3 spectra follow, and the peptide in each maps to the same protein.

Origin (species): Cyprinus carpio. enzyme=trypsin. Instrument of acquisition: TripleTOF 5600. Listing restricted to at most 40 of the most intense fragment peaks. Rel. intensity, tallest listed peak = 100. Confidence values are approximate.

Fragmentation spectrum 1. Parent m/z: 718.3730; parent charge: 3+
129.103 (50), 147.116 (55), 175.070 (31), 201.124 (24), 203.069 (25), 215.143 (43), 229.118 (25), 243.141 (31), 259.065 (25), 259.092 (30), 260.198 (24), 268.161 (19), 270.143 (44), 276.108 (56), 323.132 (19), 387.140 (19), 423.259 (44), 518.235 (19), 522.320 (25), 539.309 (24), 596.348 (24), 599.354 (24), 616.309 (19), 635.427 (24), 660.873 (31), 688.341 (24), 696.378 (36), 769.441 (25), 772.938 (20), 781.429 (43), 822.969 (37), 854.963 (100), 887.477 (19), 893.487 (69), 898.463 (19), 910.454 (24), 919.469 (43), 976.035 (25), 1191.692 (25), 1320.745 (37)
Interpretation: SDLEM(+15.99)QIEGLKEELVYLK (0.99)
Fragment matches:
y_14²⁺ 854.963
y_7 893.487
y_1-H2O 129.103
y_3 423.259
y_15²⁺ 919.469
y_11 1320.745
a_2 175.070
y_11²⁺ 660.873
int EE 259.092
y_10 1191.692
y_4 522.320
b_2 203.069
int DL 229.118
y_16²⁺ 976.035
int DL-CO 201.124
y_2 260.198
y_10²⁺ 596.348
y_13-NH3²⁺ 772.938
y_15-CH4SO²⁺ 887.477

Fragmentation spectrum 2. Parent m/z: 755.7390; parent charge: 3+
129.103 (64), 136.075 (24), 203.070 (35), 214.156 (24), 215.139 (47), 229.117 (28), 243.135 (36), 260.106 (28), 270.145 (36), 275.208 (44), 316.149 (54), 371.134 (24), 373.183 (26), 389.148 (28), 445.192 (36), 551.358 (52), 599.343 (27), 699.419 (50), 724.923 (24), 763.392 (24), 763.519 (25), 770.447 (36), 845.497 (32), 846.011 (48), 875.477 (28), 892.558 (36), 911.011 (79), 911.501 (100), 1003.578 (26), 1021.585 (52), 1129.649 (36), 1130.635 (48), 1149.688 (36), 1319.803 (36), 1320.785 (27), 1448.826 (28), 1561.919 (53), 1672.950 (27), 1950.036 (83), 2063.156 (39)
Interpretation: SDLEMQIEGLKEELVYLKK (0.99)
Fragment matches:
y_16 1950.036
y_15²⁺ 911.011
y_1-H2O 129.103
b_3 316.149
y_13 1561.919
y_4 551.358
y_8 1021.585
int LE-CO 215.139
y_2 275.208
y_17 2063.156
int LE 243.135
b_4 445.192
y_7 892.558
y_9 1149.688
y_11 1319.803
b_2 203.070
y_14²⁺ 845.497
int DL 229.117
int MQ 260.106
int EMQ 389.148
y_12 1448.826
y_14-NH3 1672.950
y_8-H2O 1003.578
y_6 763.519
Imm-Y 136.075
y_12²⁺ 724.923

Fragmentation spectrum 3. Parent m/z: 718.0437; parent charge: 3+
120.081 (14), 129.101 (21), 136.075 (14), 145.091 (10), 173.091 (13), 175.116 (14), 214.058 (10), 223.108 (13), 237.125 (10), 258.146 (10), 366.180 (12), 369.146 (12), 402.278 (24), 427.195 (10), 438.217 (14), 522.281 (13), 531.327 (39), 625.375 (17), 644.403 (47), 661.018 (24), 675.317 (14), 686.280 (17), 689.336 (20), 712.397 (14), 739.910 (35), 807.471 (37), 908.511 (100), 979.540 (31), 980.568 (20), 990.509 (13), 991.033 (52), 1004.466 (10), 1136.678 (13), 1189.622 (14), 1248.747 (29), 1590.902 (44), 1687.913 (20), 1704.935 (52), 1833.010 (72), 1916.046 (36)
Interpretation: ATM(+15.99)QNLNDRLATYLEKVR (0.99)
Fragment matches:
y_7 908.511
y_15 1833.010
y_14 1704.935
y_5 644.403
y_13 1590.902
y_4 531.327
y_6 807.471
y_8 979.540
y_10 1248.747
y_3 402.278
y_14-NH3 1687.913
Imm-Y 136.075
b_6 675.317
y_1 175.116
b_2 173.091
y_16²⁺ 990.509
int EK 258.146

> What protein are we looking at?
IF rod domain-containing protein (LOC109047310, A0A8C2BDE3).

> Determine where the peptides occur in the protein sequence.
ATMQNLNDRLATYLEKVR (82-99), SDLEMQIEGLKEELVYLK (197-214), SDLEMQIEGLKEELVYLKK (197-215).

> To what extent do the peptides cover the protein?
They cover 8% of the protein, 37 of its 442 residues.